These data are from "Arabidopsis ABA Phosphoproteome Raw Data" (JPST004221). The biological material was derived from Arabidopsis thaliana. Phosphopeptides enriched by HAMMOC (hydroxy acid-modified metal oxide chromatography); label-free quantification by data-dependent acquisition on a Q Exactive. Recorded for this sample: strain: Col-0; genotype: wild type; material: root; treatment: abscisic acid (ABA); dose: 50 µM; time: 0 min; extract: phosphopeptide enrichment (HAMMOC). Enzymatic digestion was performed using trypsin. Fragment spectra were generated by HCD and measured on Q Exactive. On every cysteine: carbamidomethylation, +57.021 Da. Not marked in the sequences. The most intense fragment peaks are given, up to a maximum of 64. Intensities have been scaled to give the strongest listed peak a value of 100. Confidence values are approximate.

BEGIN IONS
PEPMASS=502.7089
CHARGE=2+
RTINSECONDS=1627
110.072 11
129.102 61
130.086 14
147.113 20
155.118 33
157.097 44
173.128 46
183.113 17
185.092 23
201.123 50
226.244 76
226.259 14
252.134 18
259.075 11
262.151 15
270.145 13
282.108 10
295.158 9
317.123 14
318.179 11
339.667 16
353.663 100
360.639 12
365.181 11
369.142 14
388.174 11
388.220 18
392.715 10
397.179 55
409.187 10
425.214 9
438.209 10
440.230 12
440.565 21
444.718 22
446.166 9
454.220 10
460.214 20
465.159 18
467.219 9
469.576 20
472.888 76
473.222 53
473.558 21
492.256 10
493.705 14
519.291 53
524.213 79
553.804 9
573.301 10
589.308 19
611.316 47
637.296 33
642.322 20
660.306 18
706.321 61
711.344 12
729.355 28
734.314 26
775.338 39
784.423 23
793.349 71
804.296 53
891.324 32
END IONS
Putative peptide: LSS[Phospho]LDM[Oxidation]SR [99%]
Mods: phosphorylation on S3 and oxidation on M6; Calculated mass: 1003.4046 Da; Precursor error: -1.3 ppm; Bond coverage: 6 of 7; Observed mass: 1003.403 Da; Residues the ladder does not order: S7-R8
Assignments: y2 at 262.151; y3 at 409.187; y4 at 524.213; y5 at 637.296; y6 at 804.296; y7 at 891.324; y7²⁺ at 446.166; b2 at 201.123; y4-CH4SO at 460.214; y5-CH4SO at 573.301; y6-H3PO4 at 706.321; y6-H3PO4²⁺ at 353.663; y7-H3PO4 at 793.349; y7-H3PO4²⁺ at 397.179; b2-H2O at 183.113; b3-H3PO4 at 270.145; a2 at 173.128; precursor-H2O²⁺ at 493.705